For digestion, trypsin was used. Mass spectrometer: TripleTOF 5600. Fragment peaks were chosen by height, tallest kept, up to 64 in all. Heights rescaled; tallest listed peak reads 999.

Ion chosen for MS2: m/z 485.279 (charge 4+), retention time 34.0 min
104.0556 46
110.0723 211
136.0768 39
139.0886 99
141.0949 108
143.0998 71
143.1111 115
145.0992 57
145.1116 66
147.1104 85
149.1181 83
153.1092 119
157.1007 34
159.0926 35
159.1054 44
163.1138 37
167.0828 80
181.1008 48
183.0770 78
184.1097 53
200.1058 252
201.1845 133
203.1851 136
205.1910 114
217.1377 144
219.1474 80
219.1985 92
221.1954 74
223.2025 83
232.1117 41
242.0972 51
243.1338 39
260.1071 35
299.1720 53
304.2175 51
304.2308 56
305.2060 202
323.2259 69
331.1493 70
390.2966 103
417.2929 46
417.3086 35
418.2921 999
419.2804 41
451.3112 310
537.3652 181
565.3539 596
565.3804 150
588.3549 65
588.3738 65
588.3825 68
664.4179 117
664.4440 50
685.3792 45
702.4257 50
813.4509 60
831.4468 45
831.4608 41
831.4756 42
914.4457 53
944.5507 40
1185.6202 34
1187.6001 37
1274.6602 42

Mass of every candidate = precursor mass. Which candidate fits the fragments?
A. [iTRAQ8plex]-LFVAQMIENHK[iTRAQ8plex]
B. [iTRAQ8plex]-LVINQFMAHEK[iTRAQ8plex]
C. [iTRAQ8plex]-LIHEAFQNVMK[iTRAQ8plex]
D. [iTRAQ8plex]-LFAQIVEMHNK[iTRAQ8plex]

Select A ([iTRAQ8plex]-LFVAQMIENHK[iTRAQ8plex]). Matched b and y ions stand at 9 for A, 2 for B, 2 for C and 4 for D.

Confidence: 99%
Marked peaks: 104.06 = imm(M), 110.07 = imm(H), 232.11 = internal QM-CO, 243.13 = internal IE, 260.11 = internal QM, 299.17 = internal VAQ, 390.30 = a1, 418.29 = b1, 451.31 = y1, 537.37 = a2, 565.35 = b2, 588.37 = y2, 664.44 = b3, 685.38 = y3-NH3, 702.43 = y3, 813.45 = y4-H2O, 831.46 = y4, 944.55 = y5, 1185.62 = y7-H2O, 1274.66 = y8